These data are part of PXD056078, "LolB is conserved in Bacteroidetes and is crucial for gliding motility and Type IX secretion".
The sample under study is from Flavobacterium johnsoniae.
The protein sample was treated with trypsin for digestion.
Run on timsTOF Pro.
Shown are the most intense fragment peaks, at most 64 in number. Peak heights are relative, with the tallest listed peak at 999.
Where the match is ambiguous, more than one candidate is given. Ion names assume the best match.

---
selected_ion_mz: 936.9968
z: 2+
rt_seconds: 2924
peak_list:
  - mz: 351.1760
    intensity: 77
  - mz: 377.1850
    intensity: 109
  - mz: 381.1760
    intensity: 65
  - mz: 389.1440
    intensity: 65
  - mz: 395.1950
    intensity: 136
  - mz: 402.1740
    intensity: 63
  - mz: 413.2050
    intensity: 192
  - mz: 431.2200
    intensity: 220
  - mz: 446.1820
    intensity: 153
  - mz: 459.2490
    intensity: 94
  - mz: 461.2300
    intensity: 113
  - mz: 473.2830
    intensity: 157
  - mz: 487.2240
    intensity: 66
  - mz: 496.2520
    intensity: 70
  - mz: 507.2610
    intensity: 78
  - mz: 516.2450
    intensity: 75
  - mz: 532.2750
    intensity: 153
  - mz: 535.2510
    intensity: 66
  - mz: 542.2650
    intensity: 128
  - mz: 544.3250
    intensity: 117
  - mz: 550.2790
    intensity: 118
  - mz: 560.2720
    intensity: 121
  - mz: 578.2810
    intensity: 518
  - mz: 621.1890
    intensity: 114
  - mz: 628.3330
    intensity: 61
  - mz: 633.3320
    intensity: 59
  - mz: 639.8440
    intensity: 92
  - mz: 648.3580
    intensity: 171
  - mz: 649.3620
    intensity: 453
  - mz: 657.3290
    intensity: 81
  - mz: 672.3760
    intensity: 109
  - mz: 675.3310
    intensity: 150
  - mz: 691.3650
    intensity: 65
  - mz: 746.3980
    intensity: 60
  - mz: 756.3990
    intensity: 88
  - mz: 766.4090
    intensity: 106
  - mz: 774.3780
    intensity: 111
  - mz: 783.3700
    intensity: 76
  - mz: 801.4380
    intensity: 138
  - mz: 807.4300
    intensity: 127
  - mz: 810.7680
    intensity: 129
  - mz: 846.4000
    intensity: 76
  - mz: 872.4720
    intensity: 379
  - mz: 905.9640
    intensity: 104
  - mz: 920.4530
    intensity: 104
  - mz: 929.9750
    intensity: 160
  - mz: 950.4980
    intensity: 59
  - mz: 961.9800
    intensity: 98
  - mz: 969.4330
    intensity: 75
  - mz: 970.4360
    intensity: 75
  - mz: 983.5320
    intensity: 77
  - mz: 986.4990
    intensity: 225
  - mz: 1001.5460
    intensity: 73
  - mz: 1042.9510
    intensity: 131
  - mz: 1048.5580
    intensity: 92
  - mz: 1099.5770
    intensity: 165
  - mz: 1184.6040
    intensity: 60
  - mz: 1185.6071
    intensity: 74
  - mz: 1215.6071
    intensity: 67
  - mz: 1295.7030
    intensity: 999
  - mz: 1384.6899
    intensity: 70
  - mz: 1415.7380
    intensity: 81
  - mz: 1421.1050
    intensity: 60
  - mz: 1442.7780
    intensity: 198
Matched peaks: y12 1295.7030 | b5 578.2810 | y8 872.4720 | y9 986.4990 | b4 431.2200 | y13 1442.7780 | b4-H2O 413.2050 | y12^2+ 648.3580 | y10 1099.5770 | y4 473.2830 | b6 675.3310 | y15-NH3^2+ 807.4300 | b5-H2O 560.2720 | y5 544.3250 | y6 672.3760 | y12-NH3^2+ 639.8440 | b7-H2O 756.3990 | b6-H2O 657.3290 | b9-H2O 983.5320 | b11-NH3 M+1 1185.6071 | b9 1001.5460 | b11-NH3 1184.6040
Candidates: {"ELTSFPVLNAEQALQGR": "secure, 99%"}
Mods: none; Elemental formula: C82H133N23O27; Monoisotopic mass: 1871.9741 Da; Mass error: +2.6 ppm; Intensity explained: 51%; Bond coverage: 9 of 16; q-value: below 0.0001